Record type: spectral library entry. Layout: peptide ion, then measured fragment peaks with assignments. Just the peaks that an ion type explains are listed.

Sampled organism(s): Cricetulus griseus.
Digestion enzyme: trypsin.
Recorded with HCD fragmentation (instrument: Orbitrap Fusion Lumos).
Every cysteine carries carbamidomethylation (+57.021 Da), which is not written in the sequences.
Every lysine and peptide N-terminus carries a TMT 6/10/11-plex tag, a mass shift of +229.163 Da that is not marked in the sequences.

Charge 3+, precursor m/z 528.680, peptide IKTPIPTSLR
1) 158.09/12 y1-NH3
2) 175.12/67 y1
3) 230.17/100 tag ion
4) 268.13/14 int. PTS-H2O
5) 271.18/8 y2-NH3
6) 286.14/8 int. PTS
7) 315.26/22 a1
8) 343.25/24 b1
9) 350.76/30 b2^2+
10) 358.21/7 y3-NH3
11) 375.24/7 y3
12) 392.28/9 b3-H2O^2+
13) 401.28/63 b3^2+
14) 476.28/8 y4
15) 506.35/93 b5^2+
16) 522.68/8 p-H2O^3+
17) 556.31/21 y5-NH3
18) 573.34/85 y5
19) 596.40/10 b7-H2O^2+
20) 605.40/18 b7^2+
21) 621.39/30 y9^2+
22) 639.91/15 b8-H2O^2+
23) 648.92/13 b8^2+
24) 783.47/58 y7
25) 884.52/19 y8
26) 1011.70/13 b5
Match probability: 99%

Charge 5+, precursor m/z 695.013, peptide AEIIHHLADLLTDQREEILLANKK
1) 223.16/16 int. IH-CO
2) 230.17/18 tag ion
3) 251.15/15 int. IH
4) 275.13/4 int. HH
5) 300.16/7 int. LAD
6) 376.28/10 y1
7) 397.24/12 b5^2+
8) 424.29/5 y3^2+
9) 430.25/23 b2
10) 437.21/6 int. HLAD
11) 459.81/7 y4^2+
12) 465.77/30 b6^2+
13) 515.34/6 a3
14) 516.35/8 y5^2+
15) 522.31/13 b7^2+
16) 543.33/44 b3
17) 557.83/8 b8^2+
18) 572.90/10 y6^2+
19) 600.71/100 y11^3+
20) 615.35/29 b9^2+
21) 628.42/7 a4
22) 629.44/10 y7^2+
23) 656.42/87 b4
24) 671.89/10 b10^2+
25) 672.73/4 y13^3+
26) 710.43/8 y14^3+
27) 728.43/5 b11^2+
28) 748.12/29 y15^3+
29) 758.48/9 y9^2+
30) 765.48/17 a5
31) 786.47/18 y16^3+
32) 793.48/94 b5
33) 810.14/75 y17^3+
34) 836.47/12 b13^2+
35) 847.58/5 y3
36) 847.84/58 y18^3+
37) 893.53/11 y19^3+
38) 900.56/5 y11^2+
39) 918.61/8 y4
40) 1000.08/4 y13-NH3^2+
41) 1008.60/4 y13^2+
42) 1214.71/4 y17^2+
Match probability: 99%